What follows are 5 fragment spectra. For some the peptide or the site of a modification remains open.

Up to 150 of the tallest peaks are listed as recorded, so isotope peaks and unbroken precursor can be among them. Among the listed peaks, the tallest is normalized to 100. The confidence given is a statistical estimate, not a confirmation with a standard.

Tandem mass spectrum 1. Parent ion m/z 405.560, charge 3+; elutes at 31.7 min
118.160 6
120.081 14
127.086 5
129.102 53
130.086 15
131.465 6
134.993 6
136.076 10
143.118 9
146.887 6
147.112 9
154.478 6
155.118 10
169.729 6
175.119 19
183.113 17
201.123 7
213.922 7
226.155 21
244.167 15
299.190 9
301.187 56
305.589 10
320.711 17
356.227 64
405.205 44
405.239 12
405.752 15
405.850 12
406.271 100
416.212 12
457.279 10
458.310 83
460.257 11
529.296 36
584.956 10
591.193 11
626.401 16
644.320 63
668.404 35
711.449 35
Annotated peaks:
* 644.320 = y6+
* 301.187 = y3+
* 129.102 = y1-H2O+
* 529.296 = y5+
* 226.155 = y2-H2O+
* 244.167 = y2+
* 130.086 = y1-NH3+
* 416.212 = y4+
* 147.112 = y1+
Putative IDs: {"KVTQ(+0.98)LDLDGPK": 0.70, "KVTQLDLDGPK isolated at M+1": 0.30}
Protein: 28 kDa heat- and acid-stable phosphoprotein (PDAP1, Q13442)

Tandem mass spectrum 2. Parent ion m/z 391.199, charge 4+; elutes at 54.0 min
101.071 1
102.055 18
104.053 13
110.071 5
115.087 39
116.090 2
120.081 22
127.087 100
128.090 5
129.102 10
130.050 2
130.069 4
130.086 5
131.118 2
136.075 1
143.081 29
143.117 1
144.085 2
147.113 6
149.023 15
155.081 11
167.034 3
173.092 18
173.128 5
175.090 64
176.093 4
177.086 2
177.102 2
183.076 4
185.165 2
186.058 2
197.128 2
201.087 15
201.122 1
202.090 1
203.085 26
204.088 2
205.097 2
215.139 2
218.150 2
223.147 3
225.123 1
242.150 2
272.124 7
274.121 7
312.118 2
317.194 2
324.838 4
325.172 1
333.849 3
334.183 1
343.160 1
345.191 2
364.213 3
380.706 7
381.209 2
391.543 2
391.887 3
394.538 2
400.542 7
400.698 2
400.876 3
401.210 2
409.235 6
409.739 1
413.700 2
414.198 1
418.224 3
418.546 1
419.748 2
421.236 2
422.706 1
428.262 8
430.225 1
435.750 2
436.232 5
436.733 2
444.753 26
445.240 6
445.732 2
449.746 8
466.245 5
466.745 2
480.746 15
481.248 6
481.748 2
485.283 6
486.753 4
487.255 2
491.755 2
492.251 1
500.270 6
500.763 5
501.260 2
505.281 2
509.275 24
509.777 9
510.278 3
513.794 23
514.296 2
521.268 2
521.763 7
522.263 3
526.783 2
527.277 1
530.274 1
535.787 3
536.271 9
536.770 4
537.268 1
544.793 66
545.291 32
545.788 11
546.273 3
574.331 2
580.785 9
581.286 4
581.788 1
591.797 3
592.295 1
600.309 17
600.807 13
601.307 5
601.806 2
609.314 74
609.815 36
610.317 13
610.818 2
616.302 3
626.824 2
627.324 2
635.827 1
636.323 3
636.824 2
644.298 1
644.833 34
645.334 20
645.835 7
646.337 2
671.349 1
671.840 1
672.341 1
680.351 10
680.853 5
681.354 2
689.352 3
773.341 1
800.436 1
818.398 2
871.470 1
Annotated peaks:
* 609.314 = y11++
* 544.793 = y10++
* 175.090 = a2+
* 115.087 = internal-AA-CO
* 609.815 = y11++ isotope
* 644.833 = y12++
* 545.291 = y10++ isotope
* 143.081 = internal-AA
* 203.085 = b2+
* 444.753 = y8++
* 509.275 = y9++
* 645.334 = y12++ isotope
* 102.055 = immonium E
* 173.092 = internal-AE-CO
* 600.309 = y11-H2O++
* 201.087 = internal-AE
* 600.807 = y11-H2O++ isotope
* 104.053 = immonium M
* 610.317 = y11++ 2nd isotope
* 680.351 = y13++
* 129.102 = y1-H2O+
* 509.777 = y9++ isotope
* 428.262 = y4-NH3+
* 645.835 = y12++ 2nd isotope
* 274.121 = b3+
* 272.124 = internal-AAE
* 500.270 = y9-H2O++
* 147.113 = y1+
* 409.235 = y7++
* 500.763 = y9-NH3++
* 601.307 = y11-H2O++ 2nd isotope
* 680.853 = y13++ isotope
* 130.086 = y1-NH3+
* 176.093 = a2+ isotope
* 183.076 = internal-AE-H2O
* 636.323 = y12-NH3++
* 510.278 = y9++ 2nd isotope
* 223.147 = y4++
* 535.787 = y10-H2O++
* 610.818 = y11++ 3rd isotope
* 218.150 = y2+
* 501.260 = y9-NH3++ isotope
* 574.331 = y5+
* 204.088 = b2+ isotope
* 681.354 = y13++ 2nd isotope
* 636.824 = y12-NH3++ isotope
* 601.806 = y11-H2O++ 3rd isotope
* 144.085 = internal-AA isotope
* 646.337 = y12++ 3rd isotope
* 435.750 = y8-H2O++
* 116.090 = internal-AA-CO isotope
* 635.827 = y12-H2O++
* 871.470 = y8-NH3+
* 201.122 = y2-NH3+
* 672.341 = y13-NH3++ isotope
* 343.160 = internal-AAEA
* 800.436 = y7-NH3+
* 202.090 = internal-AE isotope
* 409.739 = y7++ isotope
* 671.349 = y13-H2O++
* 671.840 = y13-NH3++
* 430.225 = y12+++
Putative IDs: {"AMAAEAEASREARAK": 0.99}
Protein: Stomatin (STOM, P27105)

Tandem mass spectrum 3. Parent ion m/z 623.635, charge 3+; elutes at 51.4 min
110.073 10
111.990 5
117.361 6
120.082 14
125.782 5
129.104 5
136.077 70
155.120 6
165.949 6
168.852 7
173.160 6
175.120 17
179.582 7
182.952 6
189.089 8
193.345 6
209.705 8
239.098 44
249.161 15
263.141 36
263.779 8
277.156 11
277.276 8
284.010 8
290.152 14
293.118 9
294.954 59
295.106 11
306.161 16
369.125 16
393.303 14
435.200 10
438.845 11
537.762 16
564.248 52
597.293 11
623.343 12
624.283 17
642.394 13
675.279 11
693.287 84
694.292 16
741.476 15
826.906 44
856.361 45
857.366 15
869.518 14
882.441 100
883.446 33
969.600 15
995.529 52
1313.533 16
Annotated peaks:
* 882.441 = b9-H2O+
* 693.287 = y5+
* 136.077 = immonium Y
* 995.529 = b10-H2O+
* 564.248 = y4+
* 856.361 = y6+
* 883.446 = b9-H2O+ isotope
* 175.120 = y1+
* 306.161 = y2+
* 694.292 = y5+ isotope
* 249.161 = internal-LY-CO
* 857.366 = y6+ isotope
* 277.156 = internal-LY
* 675.279 = y5-H2O+
* 435.200 = y3+
* 293.118 = internal-YE
Putative IDs: {"GQ(+0.98)GKSRLGDLYEEEMR": 0.85, "GQGKSRLGDLYEEEMR isolated at M+1": 0.05}
Protein: Vimentin (VIM, P08670)

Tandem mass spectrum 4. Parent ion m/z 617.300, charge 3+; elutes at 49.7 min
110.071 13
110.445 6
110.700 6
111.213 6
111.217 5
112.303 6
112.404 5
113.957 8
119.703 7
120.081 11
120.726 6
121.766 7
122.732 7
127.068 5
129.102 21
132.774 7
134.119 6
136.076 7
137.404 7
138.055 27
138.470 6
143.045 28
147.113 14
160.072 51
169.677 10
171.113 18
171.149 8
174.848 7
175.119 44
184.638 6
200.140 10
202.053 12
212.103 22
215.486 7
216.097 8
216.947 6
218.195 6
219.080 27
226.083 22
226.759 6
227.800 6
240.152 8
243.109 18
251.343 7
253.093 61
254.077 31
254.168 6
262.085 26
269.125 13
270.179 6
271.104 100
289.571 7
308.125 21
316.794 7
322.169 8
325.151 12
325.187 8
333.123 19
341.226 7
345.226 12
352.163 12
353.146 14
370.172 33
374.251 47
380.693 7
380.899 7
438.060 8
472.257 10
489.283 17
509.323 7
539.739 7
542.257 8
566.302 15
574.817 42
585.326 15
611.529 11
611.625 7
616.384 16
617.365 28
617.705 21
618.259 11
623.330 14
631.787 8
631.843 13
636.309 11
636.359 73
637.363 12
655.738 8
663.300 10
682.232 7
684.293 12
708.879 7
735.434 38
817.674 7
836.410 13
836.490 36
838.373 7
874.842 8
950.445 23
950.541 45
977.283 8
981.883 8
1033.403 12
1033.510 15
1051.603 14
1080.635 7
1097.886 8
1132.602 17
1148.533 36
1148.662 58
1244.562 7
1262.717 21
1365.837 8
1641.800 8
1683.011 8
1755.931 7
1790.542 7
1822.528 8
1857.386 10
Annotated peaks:
* 374.251 = y3+
* 175.119 = y1+
* 574.817 = y10++
* 489.283 = y4+
* 566.302 = y10-NH3++
* 120.081 = immonium F
* 472.257 = y4-NH3+
* 611.625 = p-NH3+++
Putative IDs: {"(+43.01)-N(+0.98)QVAMNPTNTVFDAKR": 0.40, "(+43.01)-NQVAMN(+0.98)PTNTVFDAKR": 0.30, "(+43.01)-NQ(+0.98)VAMNPTNTVFDAKR": 0.15}
Protein: Heat shock cognate 71 kDa protein (HSPA8, P11142)

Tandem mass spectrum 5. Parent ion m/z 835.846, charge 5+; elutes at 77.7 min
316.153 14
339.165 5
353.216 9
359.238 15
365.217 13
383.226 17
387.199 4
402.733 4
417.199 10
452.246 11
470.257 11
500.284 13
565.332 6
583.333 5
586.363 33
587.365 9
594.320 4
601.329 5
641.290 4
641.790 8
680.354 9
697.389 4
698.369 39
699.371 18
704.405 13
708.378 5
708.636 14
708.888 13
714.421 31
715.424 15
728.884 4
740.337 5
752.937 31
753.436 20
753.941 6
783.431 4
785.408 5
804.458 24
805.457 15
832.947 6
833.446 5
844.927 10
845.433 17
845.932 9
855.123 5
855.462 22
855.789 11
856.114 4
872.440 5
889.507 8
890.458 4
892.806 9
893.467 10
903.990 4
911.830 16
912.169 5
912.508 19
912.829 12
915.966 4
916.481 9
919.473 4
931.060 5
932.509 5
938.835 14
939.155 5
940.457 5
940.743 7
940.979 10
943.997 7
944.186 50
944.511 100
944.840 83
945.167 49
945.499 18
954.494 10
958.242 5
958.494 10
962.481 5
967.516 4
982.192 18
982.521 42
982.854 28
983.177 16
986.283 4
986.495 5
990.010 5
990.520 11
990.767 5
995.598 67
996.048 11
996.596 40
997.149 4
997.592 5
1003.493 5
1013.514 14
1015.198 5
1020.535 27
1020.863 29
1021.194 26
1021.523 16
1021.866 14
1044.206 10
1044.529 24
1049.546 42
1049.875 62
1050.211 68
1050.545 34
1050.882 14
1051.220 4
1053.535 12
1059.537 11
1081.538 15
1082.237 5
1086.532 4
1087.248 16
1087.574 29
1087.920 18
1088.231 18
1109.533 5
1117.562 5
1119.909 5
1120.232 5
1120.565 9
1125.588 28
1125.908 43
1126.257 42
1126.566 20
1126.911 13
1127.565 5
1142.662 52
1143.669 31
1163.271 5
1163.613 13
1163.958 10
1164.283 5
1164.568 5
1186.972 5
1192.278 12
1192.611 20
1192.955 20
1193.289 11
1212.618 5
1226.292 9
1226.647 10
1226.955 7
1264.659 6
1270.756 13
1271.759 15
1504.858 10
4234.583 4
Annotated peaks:
* 1050.211 = y29+++ 2nd isotope
* 995.598 = y9+
* 1049.875 = y29+++ isotope
* 1142.662 = y10+
* 944.186 = y26+++
* 1049.546 = y29+++
* 982.521 = y27+++ isotope
* 996.596 = y9+ isotope
* 1050.545 = y29+++ 3rd isotope
* 586.363 = y5+
* 714.421 = y6+
* 752.937 = y13++
* 1143.669 = y10+ isotope
* 1020.863 = y28+++ isotope
* 1087.574 = y30+++ isotope
* 982.854 = y27+++ 2nd isotope
* 1125.588 = y31+++
* 1020.535 = y28+++
* 1021.194 = y28+++ 2nd isotope
* 1192.955 = y33+++ 2nd isotope
* 753.436 = y13++ isotope
* 1192.611 = y33+++ isotope
* 982.192 = y27+++
* 383.226 = internal-PALT
* 1021.523 = y28+++ 3rd isotope
* 1087.248 = y30+++
* 911.830 = y25+++
* 1271.759 = y11+ isotope
* 359.238 = y3+
* 715.424 = y6+ isotope
* 704.405 = y12++
* 1163.613 = y32+++ isotope
* 1270.756 = y11+
* 500.284 = b5+
* 1192.278 = y33+++
* 1193.289 = y33+++ 3rd isotope
* 470.257 = internal-PALTS
* 417.199 = internal-TSLD
* 1504.858 = y13+
* 587.365 = y5+ isotope
* 892.806 = y24+++
* 916.481 = b9+
* 889.507 = y15++
* 832.947 = y14++
* 753.941 = y13++ 2nd isotope
* 1163.271 = y32+++
* 583.333 = b6-H2O+
* 997.592 = y9+ 2nd isotope
* 833.446 = y14++ isotope
* 912.169 = y25+++ isotope
* 855.123 = y23+++
* 601.329 = b6+
* 387.199 = b4+
* 783.431 = b8-H2O+
* 697.389 = y6-NH3+
Putative IDs: {"AFPALTSLDLSDNPGLGERGLMAALC(+57.02)PHKFPAIQNLALR": 0.99}
Protein: Monocyte differentiation antigen CD14 (CD14, P08571)

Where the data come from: Sample origin: Homo sapiens. The peptides come from proteins digested with trypsin. MS2 fragmentation method: HCD.